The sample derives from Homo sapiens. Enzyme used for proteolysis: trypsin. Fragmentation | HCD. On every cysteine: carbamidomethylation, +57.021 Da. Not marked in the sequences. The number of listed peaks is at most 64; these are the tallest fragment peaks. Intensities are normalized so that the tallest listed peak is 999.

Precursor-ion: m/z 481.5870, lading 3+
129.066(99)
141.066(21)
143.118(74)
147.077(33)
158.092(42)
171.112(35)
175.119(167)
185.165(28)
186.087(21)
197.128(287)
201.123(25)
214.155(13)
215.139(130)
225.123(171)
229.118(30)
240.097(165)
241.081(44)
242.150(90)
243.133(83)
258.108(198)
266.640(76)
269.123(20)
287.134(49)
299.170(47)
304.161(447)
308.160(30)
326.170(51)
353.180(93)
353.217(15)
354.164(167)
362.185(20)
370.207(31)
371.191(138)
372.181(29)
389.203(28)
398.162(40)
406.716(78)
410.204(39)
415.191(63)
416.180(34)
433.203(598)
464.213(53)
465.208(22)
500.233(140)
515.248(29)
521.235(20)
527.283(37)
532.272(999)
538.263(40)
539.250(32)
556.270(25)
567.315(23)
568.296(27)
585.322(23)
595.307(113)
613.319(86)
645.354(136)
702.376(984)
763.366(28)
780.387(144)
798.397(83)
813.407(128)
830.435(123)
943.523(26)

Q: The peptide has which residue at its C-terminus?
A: Arginine [R].

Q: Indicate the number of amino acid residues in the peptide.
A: It contains 12 residues.

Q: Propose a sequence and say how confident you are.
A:
1. ELEQLQGLVEER (99%)

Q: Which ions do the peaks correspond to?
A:
* 532.272 = y4
* 702.376 = y6
* 433.203 = y3
* 304.161 = y2
* 258.108 = internal EQ
* 225.123 = b2-H2O
* 175.119 = y1
* 354.164 = b3-H2O
* 240.097 = internal EQ-H2O
* 780.387 = b7-H2O
* 500.233 = b4
* 371.191 = internal LEQ
* 645.354 = y5
* 215.139 = a2
* 813.407 = y7-NH3
* 830.435 = y7
* 595.307 = b5-H2O
* 353.180 = internal LEQ-H2O
* 242.150 = internal QL
* 613.319 = b5
* 243.133 = b2
* 798.397 = b7
* 406.716 = y7-H2O++
* 266.640 = y4++
* 143.118 = internal GL-CO
* 415.191 = y3-H2O
* 287.134 = y2-NH3
* 299.170 = internal LQG
* 158.092 = y1-NH3
* 527.283 = y9-H2O++
* 171.112 = internal GL
* 416.180 = y3-NH3
* 370.207 = internal QLQ
* 229.118 = internal VE
* 515.248 = y4-NH3
* 943.523 = y8
* 201.123 = internal VE-CO
* 585.322 = a5
* 186.087 = internal QG
* 214.155 = internal QL-CO

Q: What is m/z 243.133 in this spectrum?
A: Assignment for m/z 243.133: b2, i.e. the first 2 residues (EL), charge 1+.

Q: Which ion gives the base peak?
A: m/z 532.272, ion y4, the last 4 residues (VEER), charge 1+.

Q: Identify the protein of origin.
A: Cilia- and flagella-associated protein 119 (CFAP119, A1A4V9), residues 289 to 300.